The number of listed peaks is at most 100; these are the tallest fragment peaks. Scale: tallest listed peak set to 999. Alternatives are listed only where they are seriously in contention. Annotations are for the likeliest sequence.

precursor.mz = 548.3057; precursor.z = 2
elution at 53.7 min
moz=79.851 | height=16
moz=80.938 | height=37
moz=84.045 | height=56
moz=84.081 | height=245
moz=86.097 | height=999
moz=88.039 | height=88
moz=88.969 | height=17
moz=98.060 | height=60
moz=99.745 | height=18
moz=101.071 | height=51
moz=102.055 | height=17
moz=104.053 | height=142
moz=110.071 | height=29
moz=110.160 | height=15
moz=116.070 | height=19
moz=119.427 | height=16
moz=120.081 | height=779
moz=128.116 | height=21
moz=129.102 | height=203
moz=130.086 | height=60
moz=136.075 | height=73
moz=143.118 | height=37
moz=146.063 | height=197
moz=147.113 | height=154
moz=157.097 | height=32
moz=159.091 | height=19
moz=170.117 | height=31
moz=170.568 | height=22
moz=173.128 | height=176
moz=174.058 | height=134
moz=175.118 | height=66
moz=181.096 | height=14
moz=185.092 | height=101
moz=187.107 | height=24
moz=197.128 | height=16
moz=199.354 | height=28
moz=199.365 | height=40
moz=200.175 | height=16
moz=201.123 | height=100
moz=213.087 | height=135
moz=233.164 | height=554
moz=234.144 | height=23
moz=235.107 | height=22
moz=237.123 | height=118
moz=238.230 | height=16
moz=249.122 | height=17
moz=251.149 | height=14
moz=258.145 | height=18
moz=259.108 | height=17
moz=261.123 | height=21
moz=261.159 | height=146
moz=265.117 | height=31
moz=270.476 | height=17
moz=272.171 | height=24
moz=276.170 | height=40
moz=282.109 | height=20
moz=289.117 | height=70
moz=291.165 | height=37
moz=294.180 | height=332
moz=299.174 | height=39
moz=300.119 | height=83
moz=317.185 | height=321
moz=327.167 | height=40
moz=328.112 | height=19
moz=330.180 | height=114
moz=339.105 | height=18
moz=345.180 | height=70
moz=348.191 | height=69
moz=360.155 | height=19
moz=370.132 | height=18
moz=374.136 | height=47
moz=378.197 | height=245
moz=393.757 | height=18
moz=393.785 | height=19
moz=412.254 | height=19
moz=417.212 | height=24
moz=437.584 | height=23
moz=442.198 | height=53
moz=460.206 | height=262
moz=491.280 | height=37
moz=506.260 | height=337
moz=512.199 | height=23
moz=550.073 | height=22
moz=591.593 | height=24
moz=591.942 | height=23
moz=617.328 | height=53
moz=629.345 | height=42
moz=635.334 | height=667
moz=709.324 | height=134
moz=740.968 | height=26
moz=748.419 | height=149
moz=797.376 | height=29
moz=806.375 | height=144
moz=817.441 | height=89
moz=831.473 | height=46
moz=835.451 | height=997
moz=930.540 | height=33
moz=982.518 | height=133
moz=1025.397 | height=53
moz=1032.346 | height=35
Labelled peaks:
y1 +K	147.113
y2 +S	234.144
y3 +G	291.165
y4 +S	378.197
y5 +L	491.280
y7 +SG	635.334
y8 +I	748.419
y9 +S	835.451
y10 +F	982.518
b2 +LF	261.159
b3 +S	348.191
y1-H2O	129.102
y1-NH3	130.086
y7-H2O	617.328
y9-H2O	817.441
b3-H2O	330.180
a2	233.164
internal-SI-CO	173.128
internal-SI	201.123
internal-FS	235.107
internal-ISG	258.145
imm(K-NH3)	84.081
imm(L/I)	86.097
imm(F)	120.081
Possible sequences:
- LFSISGLSGSK (confident)
Matched intensity: 58% | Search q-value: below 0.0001 | Observed mass: 1094.597 Da | Stretches of unproven order: S5-G6

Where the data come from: Source organism: Schistosoma mansoni. Sample conditions: material: esophageal fragment of adult worm; time: adult, 45 days after mouse infection. Proteolytic enzyme: trypsin. Spectrometer: Q Exactive HF.